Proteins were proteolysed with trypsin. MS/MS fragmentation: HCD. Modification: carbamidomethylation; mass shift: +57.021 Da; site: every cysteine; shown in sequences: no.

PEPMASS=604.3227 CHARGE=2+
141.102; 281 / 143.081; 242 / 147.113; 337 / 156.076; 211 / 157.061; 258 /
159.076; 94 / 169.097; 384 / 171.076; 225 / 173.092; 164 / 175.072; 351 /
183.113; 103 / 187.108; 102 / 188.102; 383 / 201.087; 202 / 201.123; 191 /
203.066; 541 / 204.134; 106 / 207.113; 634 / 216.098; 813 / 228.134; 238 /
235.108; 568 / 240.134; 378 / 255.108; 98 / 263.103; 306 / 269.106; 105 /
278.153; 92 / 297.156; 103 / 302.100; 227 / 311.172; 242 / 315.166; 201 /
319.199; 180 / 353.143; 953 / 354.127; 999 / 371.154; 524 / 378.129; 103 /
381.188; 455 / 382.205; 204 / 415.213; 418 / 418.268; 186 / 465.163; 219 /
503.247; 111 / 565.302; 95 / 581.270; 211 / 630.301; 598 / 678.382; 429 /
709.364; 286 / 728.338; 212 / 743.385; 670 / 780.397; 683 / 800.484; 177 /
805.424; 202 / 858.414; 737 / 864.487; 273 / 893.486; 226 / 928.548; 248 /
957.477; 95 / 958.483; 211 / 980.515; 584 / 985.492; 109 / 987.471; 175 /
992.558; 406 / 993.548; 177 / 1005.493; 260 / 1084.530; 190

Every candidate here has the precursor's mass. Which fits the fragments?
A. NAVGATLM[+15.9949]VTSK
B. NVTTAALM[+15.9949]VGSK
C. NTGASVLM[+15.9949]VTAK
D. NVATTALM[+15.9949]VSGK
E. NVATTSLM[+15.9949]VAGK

The answer is C. Counting the matched b and y ions gives 1 for A, 3 for B, 8 for C, 2 for D and 2 for E.

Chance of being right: 99%
Marked peaks:
* 147.113 = y1
* 188.102 = a2
* 201.123 = y2-NH3
* 216.098 = b2
* 255.108 = b3-H2O
* 319.199 = y3
* 418.268 = y4
* 565.302 = y5
* 678.382 = y6
* 800.484 = y8-CH4SO
* 864.487 = y8
* 928.548 = y10-CH4SO
* 992.558 = y10
Further peaks fit a co-eluting peptide: SDFDLSQHMK [z=2] - b2 203.066, y2 278.153, y3 415.213, b4 465.163, y5 630.301, y6 743.385, y7 858.414